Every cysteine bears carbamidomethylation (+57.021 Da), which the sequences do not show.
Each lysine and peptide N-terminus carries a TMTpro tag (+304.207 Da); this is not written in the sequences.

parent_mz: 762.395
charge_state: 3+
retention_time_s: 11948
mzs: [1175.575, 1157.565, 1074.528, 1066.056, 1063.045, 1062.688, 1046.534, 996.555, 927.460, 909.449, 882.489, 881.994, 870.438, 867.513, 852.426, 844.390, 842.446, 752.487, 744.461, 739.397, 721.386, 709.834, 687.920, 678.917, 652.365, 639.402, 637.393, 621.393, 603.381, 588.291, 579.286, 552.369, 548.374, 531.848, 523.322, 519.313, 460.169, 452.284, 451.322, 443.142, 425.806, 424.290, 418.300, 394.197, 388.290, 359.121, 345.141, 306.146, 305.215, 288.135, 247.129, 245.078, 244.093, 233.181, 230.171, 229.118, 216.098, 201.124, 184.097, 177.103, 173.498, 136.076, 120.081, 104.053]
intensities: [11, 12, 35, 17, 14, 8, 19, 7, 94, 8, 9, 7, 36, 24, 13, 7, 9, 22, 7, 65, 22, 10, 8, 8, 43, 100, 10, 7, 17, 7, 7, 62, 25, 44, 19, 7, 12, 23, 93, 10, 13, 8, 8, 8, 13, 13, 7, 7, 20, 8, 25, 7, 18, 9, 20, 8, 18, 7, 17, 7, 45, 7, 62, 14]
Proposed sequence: FAESMGFTNEDLSTK
How sure: near certain
Mods: only the fixed ones | Calculated mass: 2284.1542 Da | Matched intensity: 71% | Cleavages seen: 14 of 14 | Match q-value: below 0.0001 | Protein match: N(4)-(beta-N-acetylglucosaminyl)-L-asparaginase (Aga, Q64191) | Species: Mus musculus | Observed mass: 2284.163 Da | Stretches of unproven order: none
Peak annotations: 104.053 immonium M, 120.081 immonium F, 201.124 internal LS, 216.098 internal TN, 229.118 internal DL, 244.093 internal NE, 245.078 internal ED, 288.135 internal GFT-H2O, 305.215 whole tag, 306.146 internal GFT, 345.141 internal TNE, 359.121 internal NED, 424.290 a1, 451.322 y1, 452.284 b1, 460.169 internal TNED, 523.322 b2, 552.369 y2, 588.291 y13³⁺, 621.393 y3-H2O, 639.402 y3, 652.365 b3, 721.386 b4-H2O, 739.397 b4, 752.487 y4, 842.446 a5, 852.426 b5-H2O, 867.513 y5, 870.438 b5, 909.449 b6-H2O, 927.460 b6, 996.555 y6, 1046.534 a7, 1074.528 b7, 1157.565 b8-H2O, 1175.575 b8

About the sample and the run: Biological source: Mus musculus. Digestion enzyme: trypsin. Setup: Orbitrap Fusion, HCD.